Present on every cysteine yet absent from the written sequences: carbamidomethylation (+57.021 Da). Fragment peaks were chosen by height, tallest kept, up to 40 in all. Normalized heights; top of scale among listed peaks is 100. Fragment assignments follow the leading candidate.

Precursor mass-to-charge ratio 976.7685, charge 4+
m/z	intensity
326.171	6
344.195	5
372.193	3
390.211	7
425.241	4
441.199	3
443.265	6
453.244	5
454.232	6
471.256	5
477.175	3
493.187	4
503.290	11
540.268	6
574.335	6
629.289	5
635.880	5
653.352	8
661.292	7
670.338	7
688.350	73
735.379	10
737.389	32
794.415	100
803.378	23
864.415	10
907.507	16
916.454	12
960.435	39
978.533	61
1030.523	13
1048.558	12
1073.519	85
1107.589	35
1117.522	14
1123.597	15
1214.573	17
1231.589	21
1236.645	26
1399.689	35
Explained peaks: 688.350 is y6, 803.378 is y7, 916.454 is y8, 1030.523 is y9, 1117.522 is y10, 1231.589 is y11, 1107.589 is y30+++, 372.193 is b4, 471.256 is b5, 1123.597 is b11, 670.338 is y6-H2O, 1214.573 is y11-NH3, 453.244 is b5-H2O, 454.232 is b5-NH3, 344.195 is a4, 443.265 is a5, 326.171 is int IDP, 425.241 is int VIDP, 441.199 is int DPLD
Call: SLGNVIDPLDVIYGISLQGLHNQLLNSNLDPSEVEK (confidence 90%)
Mods: none
Formula: C172H279N45O58
Error: +4.7 ppm
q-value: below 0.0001
Source protein: Valine--tRNA ligase (VARS1, P26640)
Residues: 866-901
Order not shown by the fragments: S1-N4, D7-V11, I12-L25, P31-K36

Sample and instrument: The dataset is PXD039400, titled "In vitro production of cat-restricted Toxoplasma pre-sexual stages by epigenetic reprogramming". Organisms in this study: Homo sapiens and Toxoplasma gondii RH. The sample: strain: RH AP2XII-1 mAID / AP2XI-2 mAID; material: infected human foreskin fibroblast cells; genotype: AP2XII-1 and AP2XI-2 conditional double knockdown (auxin-inducible degron); treatment: indole-3-acetic acid (AP2 depletion); time: 48 h; medium: DMEM with 10% fetal bovine serum. Proteins were subjected to digestion with trypsin. Mass spectrometer: Q Exactive HF.